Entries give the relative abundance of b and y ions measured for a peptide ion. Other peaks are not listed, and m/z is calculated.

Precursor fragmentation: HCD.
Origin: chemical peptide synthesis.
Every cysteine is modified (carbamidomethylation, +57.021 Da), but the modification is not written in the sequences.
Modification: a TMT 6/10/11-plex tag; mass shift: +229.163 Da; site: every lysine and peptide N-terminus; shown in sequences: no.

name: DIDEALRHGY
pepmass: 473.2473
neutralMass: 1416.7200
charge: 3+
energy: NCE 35
mz: [182.081, 239.103, 323.177, 345.197, 358.696, 376.162, 423.217, 458.281, 480.730, 521.790, 532.263, 537.272, 573.308, 590.320, 618.830, 645.347, 702.351, 716.384, 773.388, 845.426, 886.472, 960.453]
intensity: [2500, 1700, 500, 3101, 1100, 1500, 500, 3201, 100, 6099, 2400, 100, 10000, 800, 1400, 3601, 3999, 2400, 1400, 700, 500, 300]
ann: ["y1+", "y2+", "y5++", "b1+", "y6++", "y3+", "y7++", "b2+", "y8++", "b7++", "y4+", "y9++", "b3+", "b8++", "b9++", "y5+", "b4+", "y6+", "b5+", "y7+", "b6+", "y8+"]

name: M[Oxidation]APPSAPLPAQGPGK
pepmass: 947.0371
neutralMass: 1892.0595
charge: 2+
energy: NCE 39
mz: [376.276, 377.206, 433.297, 442.264, 448.243, 530.350, 545.295, 587.371, 715.430, 723.419, 729.380, 786.467, 800.417, 883.520, 996.604, 1010.554, 1093.657, 1164.694, 1251.726, 1348.779, 1445.831]
intensity: [1801, 5601, 400, 700, 3999, 5400, 900, 7598, 1801, 2700, 1000, 600, 1100, 10000, 700, 400, 3999, 800, 400, 1000, 1400]
ann: ["y1+", "b1+", "y2+", "y7++", "b2+", "y3+", "b3+", "y4+", "y5+", "y13++", "b5+", "y6+", "b6+", "y7+", "y8+", "b8+", "y9+", "y10+", "y11+", "y12+", "y13+"]

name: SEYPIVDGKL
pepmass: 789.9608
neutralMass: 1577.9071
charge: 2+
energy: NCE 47
mz: [317.202, 446.245, 489.360, 546.381, 609.308, 661.408, 706.361, 760.477, 819.445, 873.561, 970.613, 1033.540, 1133.677]
intensity: [4299, 10000, 600, 3601, 3701, 900, 1300, 800, 800, 200, 400, 200, 100]
ann: ["b1+", "b2+", "y2+", "y3+", "b3+", "y4+", "b4+", "y5+", "b5+", "y6+", "y7+", "b7+", "y8+"]

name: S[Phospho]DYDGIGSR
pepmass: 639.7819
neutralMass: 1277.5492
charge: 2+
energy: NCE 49
mz: [175.119, 262.151, 319.172, 384.188, 397.169, 489.278, 512.195, 604.305, 767.368, 790.286, 847.307]
intensity: [6401, 900, 1300, 600, 300, 10000, 500, 500, 3301, 200, 200]
ann: ["y1+", "y2+", "y3+", "y7++", "b1+", "y5+", "b2+", "y6+", "y7+", "b4+", "b5+"]

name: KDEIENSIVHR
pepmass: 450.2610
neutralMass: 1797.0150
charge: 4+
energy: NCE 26
mz: [156.593, 175.119, 206.127, 262.669, 306.185, 312.178, 351.731, 363.206, 411.246, 416.252, 472.794, 524.330, 537.316, 541.975, 594.337, 611.362, 637.853, 694.395, 725.405, 743.930]
intensity: [200, 1000, 900, 500, 500, 2200, 300, 300, 8999, 1899, 3401, 1400, 4900, 100, 5298, 1000, 10000, 1000, 500, 300]
ann: ["y2++", "y1+", "y3++", "y4++", "y5++", "y2+", "b2++", "y6++", "y3+", "b3++", "b4++", "y4+", "b5++", "b10+++", "b6++", "y5+", "b7++", "b8++", "y6+", "b9++"]

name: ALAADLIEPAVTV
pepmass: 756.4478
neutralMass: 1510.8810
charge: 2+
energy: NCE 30
mz: [118.086, 219.134, 301.207, 318.202, 414.291, 485.328, 486.292, 556.366, 615.335, 671.393, 784.477, 897.561, 1026.603, 1194.693, 1293.762]
intensity: [100, 2600, 300, 600, 500, 700, 3601, 700, 200, 3799, 6201, 4500, 10000, 800, 300]
ann: ["y1+", "y2+", "b1+", "y3+", "b2+", "b3+", "y5+", "b4+", "y6+", "b5+", "b6+", "b7+", "b8+", "b10+", "b11+"]

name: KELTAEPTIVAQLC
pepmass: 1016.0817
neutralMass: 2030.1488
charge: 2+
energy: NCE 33
mz: [179.048, 292.133, 420.191, 491.228, 587.428, 590.297, 614.371, 664.895, 716.471, 721.437, 770.971, 806.490, 829.555, 870.519, 901.481, 927.061, 930.602, 1001.640, 1130.682, 1328.783, 1441.867, 1540.935, 1611.972]
intensity: [5400, 6899, 1000, 700, 700, 300, 1801, 10000, 600, 9302, 7300, 3899, 500, 1899, 200, 300, 600, 800, 3501, 400, 300, 200, 100]
ann: ["y1+", "y2+", "y3+", "y4+", "b1+", "y5+", "b7++", "b8++", "b2+", "b9++", "b10++", "b11++", "b3+", "b12++", "y8+", "b13++", "b4+", "b5+", "b6+", "b8+", "b9+", "b10+", "b11+"]

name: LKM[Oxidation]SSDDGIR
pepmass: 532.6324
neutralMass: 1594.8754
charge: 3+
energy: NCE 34
mz: [175.119, 345.224, 460.251, 511.309, 568.823, 626.336, 654.847]
intensity: [300, 800, 300, 10000, 300, 400, 200]
ann: ["y1+", "y3+", "y4+", "b5++", "b6++", "b7++", "b8++"]

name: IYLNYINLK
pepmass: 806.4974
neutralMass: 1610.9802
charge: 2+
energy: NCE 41
mz: [343.254, 376.276, 489.360, 506.318, 603.403, 619.402, 716.487, 733.445, 879.550, 896.508, 993.593, 1009.592, 1106.677, 1123.635, 1236.719, 1269.740]
intensity: [10000, 5898, 3601, 8799, 5801, 4199, 2600, 7100, 1801, 4199, 1899, 1801, 1100, 1600, 400, 1300]
ann: ["b1+", "y1+", "y2+", "b2+", "y3+", "b3+", "y4+", "b4+", "y5+", "b5+", "y6+", "b6+", "y7+", "b7+", "b8+", "y8+"]

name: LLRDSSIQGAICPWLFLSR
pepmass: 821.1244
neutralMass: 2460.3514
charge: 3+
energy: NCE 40
mz: [175.119, 262.151, 306.723, 343.254, 364.237, 375.235, 407.753, 451.269, 456.338, 507.811, 522.303, 571.840, 600.351, 612.439, 635.388, 635.869, 692.411, 727.466, 814.498, 821.467]
intensity: [10000, 2700, 1200, 7500, 3101, 1600, 900, 3000, 4299, 1700, 2900, 5601, 8701, 600, 3201, 5601, 1000, 1000, 900, 1700]
ann: ["y1+", "y2+", "b3++", "b1+", "b4++", "y3+", "b5++", "b6++", "b2+", "b7++", "y4+", "b8++", "b9++", "b3+", "y5+", "b10++", "b11++", "b4+", "b5+", "y6+"]

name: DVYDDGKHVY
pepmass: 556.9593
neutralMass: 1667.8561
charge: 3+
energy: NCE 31
mz: [182.081, 281.150, 345.197, 416.748, 418.208, 444.266, 474.261, 607.329, 613.306, 626.335, 662.840, 694.864, 722.356, 837.383, 894.404]
intensity: [200, 400, 300, 700, 300, 700, 1100, 400, 100, 10000, 100, 3601, 2400, 1700, 200]
ann: ["y1+", "y2+", "b1+", "y5++", "y3+", "b2+", "y6++", "b3+", "y8++", "b7++", "y9++", "b8++", "b4+", "b5+", "b6+"]

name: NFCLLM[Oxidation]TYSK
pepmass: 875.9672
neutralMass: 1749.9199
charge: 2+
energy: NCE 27
mz: [344.213, 376.276, 463.308, 491.282, 626.371, 651.312, 727.419, 764.396, 874.454, 877.480, 987.538, 1024.516, 1100.622, 1125.563, 1260.653, 1288.627, 1407.721]
intensity: [8999, 7300, 10000, 7100, 6401, 6099, 6802, 8101, 7402, 9502, 3899, 2800, 2200, 1300, 2500, 1500, 2200]
ann: ["b1+", "y1+", "y2+", "b2+", "y3+", "b3+", "y4+", "b4+", "y5+", "b5+", "y6+", "b6+", "y7+", "b7+", "y8+", "b8+", "y9+"]